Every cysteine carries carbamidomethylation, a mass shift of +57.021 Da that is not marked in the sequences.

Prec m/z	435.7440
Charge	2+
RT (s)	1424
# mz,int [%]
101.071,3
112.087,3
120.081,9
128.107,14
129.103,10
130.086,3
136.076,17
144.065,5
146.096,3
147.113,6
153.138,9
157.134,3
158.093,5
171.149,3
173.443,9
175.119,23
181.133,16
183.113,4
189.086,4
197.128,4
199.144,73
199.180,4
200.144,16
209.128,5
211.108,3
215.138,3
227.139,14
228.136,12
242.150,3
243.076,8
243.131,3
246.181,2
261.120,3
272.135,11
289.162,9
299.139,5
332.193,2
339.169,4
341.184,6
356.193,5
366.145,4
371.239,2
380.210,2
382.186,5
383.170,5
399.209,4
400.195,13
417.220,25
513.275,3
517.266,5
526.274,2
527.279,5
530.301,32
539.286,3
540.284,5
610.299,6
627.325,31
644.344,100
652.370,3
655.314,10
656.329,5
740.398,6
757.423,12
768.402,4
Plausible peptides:
1. (ac)-ALNLQNR | high
Mods: acetylation on the N-terminus
Formula: C36H63N13O12
Calculated mass: 869.4719 Da
Organism: Fusobacterium nucleatum
Observed mass: 869.473 Da
Identified fragments: 101.07 immonium Q | 112.09 immonium R-NH3 | 158.09 y1-NH3 | 175.12 y1 | 199.14 a2 | 209.13 b2-H2O | 227.14 b2 | 228.14 LN internal | 242.15 LQ internal | 272.14 y2-NH3 | 289.16 y2 | 341.18 b3 | 356.19 NLQ internal | 399.21 y3-H2O | 400.20 y3-NH3 | 417.22 y3 | 513.28 y4-NH3 | 530.30 y4 | 627.33 y5-NH3 | 644.34 y5 | 740.40 y6-NH3 | 757.42 y6

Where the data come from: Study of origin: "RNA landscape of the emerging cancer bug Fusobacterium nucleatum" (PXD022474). Sample source (organism): Fusobacterium nucleatum subsp. nucleatum ATCC 23726. Proteins alkylated, acetone precipitated and trypsin digested; peptides desalted and analysed by nano LC-MS/MS on an Orbitrap Fusion with PicoView ion source. The sample: strain: ATCC 23726. Peptides were produced with trypsin as the protease. Spectra from Orbitrap Fusion, fragmentation method HCD.